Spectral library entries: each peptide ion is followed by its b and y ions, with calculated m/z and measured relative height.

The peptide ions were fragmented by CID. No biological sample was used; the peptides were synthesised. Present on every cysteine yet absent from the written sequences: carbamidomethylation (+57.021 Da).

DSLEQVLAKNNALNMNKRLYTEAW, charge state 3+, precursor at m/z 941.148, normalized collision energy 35
1965.996 [0.1] y16
1883.964 [0.1] b17
1837.901 [0.5] y15
1755.869 [0.2] b16
1723.858 [0.5] y14
1641.827 [0.4] b15
1609.816 [0.8] y13
1538.778 [2.4] y12
1510.786 [1.0] b14
1425.694 [8.1] y11
1396.743 [1.6] b13
1353.705 [0.2] y23^2+
1311.651 [9.1] y10
1310.189 [22.8] y22^2+
1309.174 [20.7] b23^2+
1283.659 [4.6] b12
1273.655 [15.7] b22^2+
1253.647 [23.5] y21^2+
1212.622 [2.5] b11
1209.134 [5.0] b21^2+
1189.126 [40.7] y20^2+
1180.611 [34.6] y9
1158.610 [22.0] b20^2+
1125.097 [96.2] y19^2+
1098.579 [3.0] b10
1075.562 [100.0] y18^2+
1066.568 [14.1] y8
1019.020 [63.9] y17^2+
984.536 [14.5] b9
983.502 [36.7] y16^2+
942.486 [0.4] b17^2+
919.454 [23.5] y15^2+
878.438 [0.9] b16^2+
862.433 [9.5] y14^2+
856.441 [7.8] b8
821.417 [5.5] b15^2+
805.411 [4.4] y13^2+
785.404 [7.2] b7
782.372 [2.4] y6
769.893 [3.1] y12^2+
755.897 [1.6] b14^2+
713.351 [3.0] y11^2+
698.875 [2.3] b13^2+
672.320 [10.7] b6
669.288 [2.0] y5
656.329 [3.8] y10^2+
642.333 [6.8] b12^2+
606.815 [3.3] b11^2+
590.809 [1.4] y9^2+
573.251 [5.0] b5
533.788 [0.8] y8^2+
506.225 [2.6] y4
445.193 [5.7] b4
405.177 [0.5] y3
316.150 [1.3] b3
276.134 [1.2] y2

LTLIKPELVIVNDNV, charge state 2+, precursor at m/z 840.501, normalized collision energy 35
1566.910 [0.2] y14
1562.915 [0.3] b14
1465.862 [1.4] y13
1448.872 [10.0] b13
1352.778 [2.7] y12
1333.845 [15.0] b12
1239.694 [23.1] y11
1219.802 [83.1] b11
1120.734 [100.0] b10
1111.599 [31.8] y10
1014.547 [1.4] y9
1007.650 [81.7] b9
908.582 [11.5] b8
885.504 [3.7] y8
795.497 [10.2] b7
783.959 [7.5] y14^2+
781.961 [46.3] b14^2+
772.420 [18.2] y7
733.435 [13.9] y13^2+
724.940 [12.1] b13^2+
676.893 [3.8] y12^2+
673.352 [42.1] y6
667.426 [4.0] b12^2+
666.455 [2.5] b6
620.351 [0.9] y11^2+
610.405 [4.9] b11^2+
569.402 [6.5] b5
560.871 [7.1] b10^2+
560.267 [32.3] y5
504.329 [2.2] b9^2+
461.199 [23.5] y4
441.307 [12.5] b4
398.252 [1.4] b7^2+
347.156 [2.3] y3
328.223 [3.6] b3

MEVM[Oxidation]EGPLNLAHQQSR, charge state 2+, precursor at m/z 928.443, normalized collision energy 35
1681.767 [5.9] b15
1595.796 [5.0] y14
1594.735 [8.3] b14
1496.727 [4.3] y13
1466.677 [17.1] b13
1349.692 [33.7] y12
1338.618 [35.9] b12
1220.649 [100.0] y11
1201.559 [14.1] b11
1163.628 [63.1] y10
1130.522 [22.0] b10
1066.575 [9.1] y9
1017.438 [8.5] b9
953.491 [56.8] y8
903.395 [11.5] b8
862.923 [4.1] y15^2+
841.387 [7.1] b15^2+
839.448 [52.0] y7
798.402 [84.8] y14^2+
790.311 [8.2] b7
748.867 [48.9] y13^2+
726.364 [86.6] y6
693.258 [6.1] b6
675.350 [9.3] y12^2+
655.327 [90.1] y5
636.237 [11.9] b5
610.828 [21.3] y11^2+
582.318 [9.0] y10^2+
533.791 [2.6] y9^2+
518.268 [45.9] y4
507.194 [6.0] b4
477.249 [0.6] y8^2+
390.210 [17.2] y3
360.159 [7.4] b3
262.151 [1.2] y2
261.090 [1.5] b2

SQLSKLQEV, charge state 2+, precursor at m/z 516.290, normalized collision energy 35
944.541 [0.1] y8
914.494 [6.0] b8
816.483 [100.0] y7
785.452 [38.9] b7
703.398 [57.7] y6
657.393 [6.3] b6
616.366 [9.3] y5
544.309 [4.3] b5
488.271 [23.5] y4
472.774 [3.2] y8^2+
457.751 [38.9] b8^2+
416.214 [7.6] b4
408.745 [2.0] y7^2+
393.229 [2.1] b7^2+
375.187 [3.2] y3
352.203 [0.9] y6^2+
329.200 [24.9] b6^2+
329.182 [24.9] b3
247.129 [9.4] y2
216.098 [53.7] b2

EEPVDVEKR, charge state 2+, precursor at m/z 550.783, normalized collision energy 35
971.516 [0.1] y8
926.447 [0.5] b8
842.473 [21.1] y7
798.352 [6.3] b7
745.420 [3.3] y6
669.309 [1.1] b6
646.352 [15.6] y5
570.241 [0.6] b5
531.325 [9.3] y4
486.261 [3.0] y8^2+
463.727 [0.1] b8^2+
455.214 [0.5] b4
432.257 [5.2] y3
421.740 [100.0] y7^2+
373.214 [0.6] y6^2+
356.145 [0.2] b3
323.680 [0.6] y5^2+
303.214 [18.2] y2
266.166 [0.2] y4^2+
259.092 [3.0] b2
175.119 [2.0] y1

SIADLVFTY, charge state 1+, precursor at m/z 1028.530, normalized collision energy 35
941.498 [0.2] y8
847.456 [100.0] b8
828.414 [9.3] y7
757.377 [4.2] y6
746.408 [72.9] b7
642.350 [3.3] y5
599.340 [71.9] b6
529.266 [5.6] y4
500.271 [15.6] b5
430.197 [3.7] y3
387.187 [4.3] b4

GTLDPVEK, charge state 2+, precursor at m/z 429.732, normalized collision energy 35
712.351 [10.7] b7
700.388 [100.0] y6
587.304 [62.1] y5
583.309 [2.8] b6
484.240 [0.3] b5
472.277 [22.3] y4
401.221 [4.2] y7^2+
387.187 [14.7] b4
375.224 [0.4] y3
350.697 [27.5] y6^2+
294.155 [0.1] y5^2+
276.155 [2.1] y2
272.160 [3.6] b3
236.642 [0.2] y4^2+
159.076 [22.9] b2
147.113 [3.9] y1

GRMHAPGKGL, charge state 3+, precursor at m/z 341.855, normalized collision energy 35
707.341 [0.1] b7
679.389 [0.1] y7
650.319 [0.1] b6
553.266 [18.0] b5
542.330 [6.0] y6
482.229 [45.5] b4
471.293 [100.0] y5
446.732 [4.3] b9^2+
418.221 [8.0] b8^2+
405.718 [0.8] y8^2+
374.240 [7.0] y4
354.174 [1.0] b7^2+
345.170 [0.3] b3
340.198 [0.1] y7^2+
325.663 [1.7] b6^2+
317.218 [3.1] y3
277.137 [88.3] b5^2+
271.668 [22.9] y6^2+
241.618 [50.1] b4^2+
236.150 [54.9] y5^2+
214.130 [0.8] b2
189.123 [1.5] y2
173.089 [0.1] b3^2+
159.113 [0.1] y3^2+
132.102 [0.8] y1

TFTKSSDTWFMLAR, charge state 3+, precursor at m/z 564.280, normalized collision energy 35
1341.662 [0.1] y11
1332.593 [0.6] b11
1213.567 [0.1] y10
1201.552 [3.2] b10
1054.484 [24.3] b9
1039.503 [0.9] y8
924.476 [1.1] y7
868.405 [22.4] b8
823.428 [5.8] y6
795.393 [3.6] y13^2+
767.357 [7.0] b7
758.861 [5.0] b13^2+
723.342 [40.4] b12^2+
721.858 [82.1] y12^2+
671.335 [3.8] y11^2+
666.800 [24.1] b11^2+
652.330 [2.4] b6
637.349 [99.2] y5
607.287 [2.2] y10^2+
601.280 [41.4] b10^2+
565.298 [0.2] b5
527.746 [76.2] b9^2+
520.255 [8.2] y8^2+
490.281 [100.0] y4
478.266 [11.5] b4
462.742 [5.4] y7^2+
434.706 [5.6] b8^2+
412.218 [18.5] y6^2+
384.182 [2.5] b7^2+
359.240 [47.5] y3
350.171 [3.7] b3
319.178 [37.5] y5^2+
283.153 [0.6] b5^2+
249.123 [15.5] b2
246.156 [14.7] y2
245.644 [5.5] y4^2+
239.637 [0.7] b4^2+
180.124 [0.6] y3^2+
175.119 [6.6] y1

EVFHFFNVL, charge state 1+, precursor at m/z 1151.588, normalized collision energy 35
1022.546 [2.4] y8
1020.494 [100.0] b8
923.477 [6.3] y7
921.425 [25.6] b7
807.382 [18.8] b6
776.409 [13.4] y6
660.314 [19.7] b5
639.350 [0.7] y5
513.246 [4.8] b4
492.282 [0.6] y4
345.213 [0.1] y3

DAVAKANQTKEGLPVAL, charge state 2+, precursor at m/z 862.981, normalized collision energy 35
1522.822 [0.2] b15
1439.822 [2.0] y14
1423.754 [0.3] b14
1368.785 [3.5] y13
1326.701 [100.0] b13
1240.690 [19.1] y12
1213.617 [3.4] b12
1169.652 [14.3] y11
1156.596 [6.4] b11
1055.609 [2.9] y10
1027.553 [11.7] b10
927.551 [10.6] y9
899.458 [6.0] b9
826.503 [7.6] y8
805.467 [19.0] y16^2+
798.410 [12.5] b8
797.433 [30.5] b16^2+
769.949 [5.6] y15^2+
761.915 [14.1] b15^2+
720.414 [11.4] y14^2+
712.381 [3.4] b14^2+
698.408 [5.0] y7
684.896 [7.8] y13^2+
670.352 [6.0] b7
663.854 [2.4] b13^2+
620.848 [0.1] y12^2+
607.312 [0.4] b12^2+
585.330 [0.3] y11^2+
569.366 [1.7] y6
556.309 [8.1] b6
528.308 [0.4] y10^2+
514.280 [0.2] b10^2+
512.344 [1.8] y5
485.272 [2.6] b5
464.279 [0.1] y9^2+
450.233 [0.9] b9^2+
399.260 [36.5] y4
357.177 [5.1] b4
302.207 [0.4] y3
286.140 [5.7] b3

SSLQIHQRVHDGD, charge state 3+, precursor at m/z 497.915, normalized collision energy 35
1186.644 [0.1] b10
1076.523 [0.2] y9
1049.585 [0.3] b9
963.439 [0.7] y8
826.380 [2.1] y7
794.416 [1.0] b7
702.853 [23.2] y12^2+
698.322 [3.9] y6
666.357 [7.3] b6
659.337 [100.0] y11^2+
651.339 [22.0] b11^2+
602.794 [78.2] y10^2+
593.826 [59.5] b10^2+
542.221 [1.1] y5
538.765 [39.5] y9^2+
529.298 [4.5] b5
525.296 [1.4] b9^2+
482.223 [40.6] y8^2+
475.762 [14.0] b8^2+
443.152 [7.6] y4
416.214 [7.5] b4
413.694 [9.0] y7^2+
397.711 [2.1] b7^2+
349.664 [2.0] y6^2+
306.093 [3.2] y3
288.155 [4.1] b3
222.080 [0.2] y4^2+
191.066 [1.9] y2
175.071 [3.5] b2